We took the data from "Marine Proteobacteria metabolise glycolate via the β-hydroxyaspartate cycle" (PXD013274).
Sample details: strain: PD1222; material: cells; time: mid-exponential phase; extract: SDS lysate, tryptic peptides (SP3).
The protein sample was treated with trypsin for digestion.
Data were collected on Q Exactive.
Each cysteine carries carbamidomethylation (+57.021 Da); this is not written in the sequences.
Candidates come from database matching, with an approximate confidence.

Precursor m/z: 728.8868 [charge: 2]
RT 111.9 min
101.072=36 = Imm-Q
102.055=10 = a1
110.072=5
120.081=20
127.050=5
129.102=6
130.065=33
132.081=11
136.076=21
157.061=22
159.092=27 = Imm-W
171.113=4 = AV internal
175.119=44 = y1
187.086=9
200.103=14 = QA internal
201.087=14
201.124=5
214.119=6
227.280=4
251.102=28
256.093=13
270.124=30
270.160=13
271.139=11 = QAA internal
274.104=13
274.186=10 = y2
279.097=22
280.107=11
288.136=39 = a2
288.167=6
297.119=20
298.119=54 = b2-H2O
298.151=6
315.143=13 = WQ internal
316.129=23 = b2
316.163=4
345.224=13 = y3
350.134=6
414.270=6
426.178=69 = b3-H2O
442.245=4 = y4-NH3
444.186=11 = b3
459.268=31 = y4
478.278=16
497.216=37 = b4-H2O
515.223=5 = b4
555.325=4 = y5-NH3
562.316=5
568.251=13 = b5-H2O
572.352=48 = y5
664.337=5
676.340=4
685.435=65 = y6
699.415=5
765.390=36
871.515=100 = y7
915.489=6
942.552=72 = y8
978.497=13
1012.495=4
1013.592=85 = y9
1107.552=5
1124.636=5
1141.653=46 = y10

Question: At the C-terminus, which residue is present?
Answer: The residue is arginine (R).

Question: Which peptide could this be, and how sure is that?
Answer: EWQAAWLLNAVR
Confidence: confident